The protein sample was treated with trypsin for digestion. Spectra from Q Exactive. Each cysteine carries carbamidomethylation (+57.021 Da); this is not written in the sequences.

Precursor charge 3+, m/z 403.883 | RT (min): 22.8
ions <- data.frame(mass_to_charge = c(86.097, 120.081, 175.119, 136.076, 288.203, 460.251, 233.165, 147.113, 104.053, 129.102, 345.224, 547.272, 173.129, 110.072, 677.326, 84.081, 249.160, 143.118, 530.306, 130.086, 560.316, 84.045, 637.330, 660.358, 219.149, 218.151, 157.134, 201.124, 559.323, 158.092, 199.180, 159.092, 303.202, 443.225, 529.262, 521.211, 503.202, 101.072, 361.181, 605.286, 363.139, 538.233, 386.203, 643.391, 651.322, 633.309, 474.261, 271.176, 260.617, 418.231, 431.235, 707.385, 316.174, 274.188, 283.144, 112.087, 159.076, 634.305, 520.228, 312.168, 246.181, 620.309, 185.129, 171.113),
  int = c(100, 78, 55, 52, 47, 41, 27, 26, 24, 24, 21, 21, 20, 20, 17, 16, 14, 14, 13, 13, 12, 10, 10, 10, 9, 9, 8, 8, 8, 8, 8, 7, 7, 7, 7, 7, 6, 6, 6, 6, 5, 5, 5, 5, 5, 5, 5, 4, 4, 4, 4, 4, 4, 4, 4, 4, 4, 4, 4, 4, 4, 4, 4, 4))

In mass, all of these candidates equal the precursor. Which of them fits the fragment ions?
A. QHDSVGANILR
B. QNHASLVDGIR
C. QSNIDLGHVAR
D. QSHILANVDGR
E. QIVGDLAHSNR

Option B.

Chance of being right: 99%
Assignments: 84.05 imm(Q-NH3), 86.10 imm(L/I), 101.07 a(1), 110.07 imm(H), 112.09 imm(R-NH3), 158.09 y(1)-NH3, 175.12 y(1), 260.62 b(5)-H2O++, 271.18 y(2)-NH3, 288.20 y(2), 345.22 y(3), 363.14 b(3)-NH3, 443.23 y(4)-NH3, 460.25 y(4), 520.23 b(5)-H2O, 521.21 b(5)-NH3, 538.23 b(5), 559.32 y(5), 633.31 b(6)-H2O, 651.32 b(6)
Probable second peptide in the scan: FIEDGVK (2+, m/z 404.22): 147.11 y(1), 246.18 y(2), 303.20 y(3), 418.23 y(4), 547.27 y(5), 660.36 y(6)